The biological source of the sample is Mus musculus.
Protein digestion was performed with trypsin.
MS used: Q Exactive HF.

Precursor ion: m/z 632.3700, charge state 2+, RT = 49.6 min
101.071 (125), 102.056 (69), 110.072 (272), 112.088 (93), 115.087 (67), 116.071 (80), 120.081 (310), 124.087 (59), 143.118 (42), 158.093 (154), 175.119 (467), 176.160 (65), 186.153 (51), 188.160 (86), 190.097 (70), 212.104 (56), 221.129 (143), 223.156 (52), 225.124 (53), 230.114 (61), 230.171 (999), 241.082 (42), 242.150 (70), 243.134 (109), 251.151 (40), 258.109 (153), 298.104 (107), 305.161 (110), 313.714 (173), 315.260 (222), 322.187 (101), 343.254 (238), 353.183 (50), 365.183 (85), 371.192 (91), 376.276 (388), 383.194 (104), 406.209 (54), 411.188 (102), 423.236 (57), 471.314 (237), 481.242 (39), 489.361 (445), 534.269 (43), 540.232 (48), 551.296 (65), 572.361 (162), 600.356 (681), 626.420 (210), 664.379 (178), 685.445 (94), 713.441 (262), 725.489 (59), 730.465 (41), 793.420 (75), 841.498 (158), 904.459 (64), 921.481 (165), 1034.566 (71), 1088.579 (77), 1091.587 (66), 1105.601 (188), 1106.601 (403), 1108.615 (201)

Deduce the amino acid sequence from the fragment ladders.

Taking the precursor at m/z 632.3700 with its charge of 2+, we get a neutral mass of 1262.725 Da.

With water plus a proton (19.018) as the starting point, the y ladder from the C-terminus reads:
y1 175.119: +156.101 = R
y2 322.187: +147.068 = F
y3 423.236: +101.049 = T
y4 551.296: +128.060 = Q
y5 664.379: +113.083 = L/I
y6 793.420: +129.041 = E
y7 921.481: +128.061 = Q
MH+ exceeds the last y ion by 342.25, corresponding to L/I with the terminal +229.16

b series, read from the N-terminus, beginning at a proton (1.007):
b1 343.254: +342.247 = L/I with the terminal +229.16
b2 471.314: +128.060 = Q
b3 600.356: +129.042 = E
b4 713.441: +113.085 = L/I
b5 841.498: +128.057 = Q
The whole peptide (MH+ - H2O) lies 404.22 above the last b ion, matching a stretch of undetermined residues

The matching peptide is (tmt)-IQEIQTFR; 1262.719 Da is its calculated mass. The ladders do not distinguish L from I.

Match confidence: near certain
Fragment assignments: 101.07 -> imm. Q, 102.06 -> imm. E, 112.09 -> imm. R-NH3, 120.08 -> imm. F, 158.09 -> y1-NH3, 175.12 -> y1, 230.17 -> cleaved tag, 305.16 -> y2-NH3, 315.26 -> a1, 322.19 -> y2, 343.25 -> b1, 353.18 -> internal-QEI-H2O, 371.19 -> internal-QEI, 406.21 -> y3-NH3, 423.24 -> y3, 471.31 -> b2, 534.27 -> y4-NH3, 551.30 -> y4, 572.36 -> a3, 600.36 -> b3, 664.38 -> y5, 685.45 -> a4, 713.44 -> b4, 793.42 -> y6, 841.50 -> b5, 904.46 -> y7-NH3, 921.48 -> y7